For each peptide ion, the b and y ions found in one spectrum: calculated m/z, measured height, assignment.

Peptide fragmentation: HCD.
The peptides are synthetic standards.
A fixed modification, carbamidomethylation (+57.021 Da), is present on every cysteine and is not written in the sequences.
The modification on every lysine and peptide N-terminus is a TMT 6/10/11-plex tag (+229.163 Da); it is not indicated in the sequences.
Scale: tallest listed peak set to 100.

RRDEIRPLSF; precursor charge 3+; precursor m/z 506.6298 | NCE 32
166.086 [55] "y1"
253.118 [18] "y2"
271.690 [67] "b2²⁺"
329.203 [39] "b3²⁺"
386.271 [9] "b1"
393.725 [18] "b4²⁺"
463.255 [6] "y4"
528.317 [9] "b6²⁺"
566.809 [9] "y9²⁺"
576.844 [6] "b7²⁺"
633.386 [6] "b8²⁺"
732.440 [33] "y6"
861.483 [100] "y7"
976.510 [70] "y8"

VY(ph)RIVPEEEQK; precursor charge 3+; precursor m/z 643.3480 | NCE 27
329.239 [1] "b1"
364.688 [4] "b3²⁺"
376.276 [8] "y1"
421.230 [13] "b4²⁺"
470.765 [100] "b5²⁺"
494.761 [41] "y6²⁺"
504.334 [11] "y2"
519.291 [3] "b6²⁺"
544.295 [1] "y7²⁺"
583.812 [20] "b7²⁺"
633.377 [10] "y3"
648.334 [13] "b8²⁺"
712.855 [16] "b9²⁺"
762.419 [8] "y4"
776.884 [6] "b10²⁺"
800.403 [1] "y10²⁺"
891.462 [3] "y5"
940.522 [10] "b5"
988.515 [26] "y6"

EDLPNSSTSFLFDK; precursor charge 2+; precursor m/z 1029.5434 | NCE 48
359.213 [27] "b1"
376.276 [22] "y1"
474.240 [100] "b2"
491.303 [4] "y2"
587.324 [12] "b3"
638.371 [3] "y3"
751.455 [1] "y4"
798.419 [2] "b5"

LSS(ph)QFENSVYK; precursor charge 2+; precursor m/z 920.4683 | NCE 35
343.254 [100] "b1"
376.276 [97] "y1"
430.286 [33] "b2"
539.339 [89] "y2"
638.407 [28] "y3"
725.440 [31] "y4"
839.482 [35] "y5"
968.525 [19] "y6"
1115.593 [21] "y7"

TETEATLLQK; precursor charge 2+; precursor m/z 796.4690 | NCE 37
331.218 [33] "b1"
376.276 [91] "y1"
460.260 [60] "b2"
504.334 [68] "y2"
561.308 [29] "b3"
617.418 [58] "y3"
690.351 [79] "b4"
730.502 [29] "y4"
761.388 [65] "b5"
831.550 [33] "y5"
862.436 [100] "b6"
902.587 [30] "y6"
975.520 [71] "b7"
1031.630 [13] "y7"
1088.604 [45] "b8"
1132.677 [23] "y8"
1216.662 [18] "b9"
1261.720 [13] "y9"

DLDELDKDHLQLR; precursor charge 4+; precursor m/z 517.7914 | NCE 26
333.706 [43] "y5²⁺"
380.235 [86] "y7³⁺"
416.262 [43] "y3"
418.577 [14] "y8³⁺"
456.272 [71] "y9³⁺"
499.286 [100] "y10³⁺"
513.940 [100] "b9³⁺"
529.346 [57] "y4"
551.635 [29] "b10³⁺"
569.848 [14] "y7²⁺"
573.308 [57] "b3"
627.362 [43] "y8²⁺"
632.016 [14] "b12³⁺"
683.904 [14] "y9²⁺"
701.877 [86] "b8²⁺"
702.351 [86] "b4"
770.406 [14] "b9²⁺"
930.462 [29] "b6"

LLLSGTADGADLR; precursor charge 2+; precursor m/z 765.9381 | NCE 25
175.119 [6] "y1"
288.203 [100] "y2"
343.254 [13] "b1"
456.338 [12] "b2"
531.289 [39] "y5"
569.422 [13] "b3"
646.315 [2] "y6"
656.454 [6] "b4"
713.476 [2] "b5"
717.353 [2] "y7"
814.524 [3] "b6"
818.400 [1] "y8"
875.422 [5] "y9"
885.561 [3] "b7"
962.454 [11] "y10"
1000.588 [32] "b8"
1075.538 [9] "y11"
1128.646 [2] "b10"
1188.622 [10] "y12"
1243.673 [58] "b11"
1356.757 [3] "b12"

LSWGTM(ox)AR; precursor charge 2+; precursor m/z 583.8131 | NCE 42
175.119 [100] "y1"
246.156 [32] "y2"
343.254 [69] "b1"
430.286 [72] "b2"
616.366 [32] "b3"
673.387 [63] "b4"
774.435 [57] "b5"

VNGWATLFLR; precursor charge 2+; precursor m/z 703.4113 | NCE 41
175.119 [100] "y1"
288.203 [10] "y2"
329.239 [30] "b1"
435.271 [6] "y3"
443.282 [15] "b2"
500.303 [23] "b3"
548.355 [7] "y4"
649.403 [6] "y5"
686.382 [30] "b4"
720.440 [11] "y6"
757.419 [37] "b5"
858.467 [50] "b6"
963.541 [18] "y8"
971.551 [25] "b7"
1077.584 [33] "y9"

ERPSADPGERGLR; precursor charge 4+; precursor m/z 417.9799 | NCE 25
175.119 [2] "y1"
251.166 [1] "y4²⁺"
258.161 [3] "b2²⁺"
392.725 [100] "y7²⁺"
443.235 [94] "b6²⁺"
520.272 [1] "b8²⁺"

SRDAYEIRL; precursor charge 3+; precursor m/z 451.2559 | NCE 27
132.102 [4] "y1"
237.155 [8] "b2²⁺"
288.203 [16] "y2"
294.669 [38] "b3²⁺"
317.202 [1] "b1"
330.187 [4] "b4²⁺"
401.287 [44] "y3"
411.719 [8] "b5²⁺"
476.240 [100] "b6²⁺"
530.330 [19] "y4"
532.782 [12] "b7²⁺"
588.330 [2] "b3"
693.393 [8] "y5"
764.430 [8] "y6"
879.457 [2] "y7"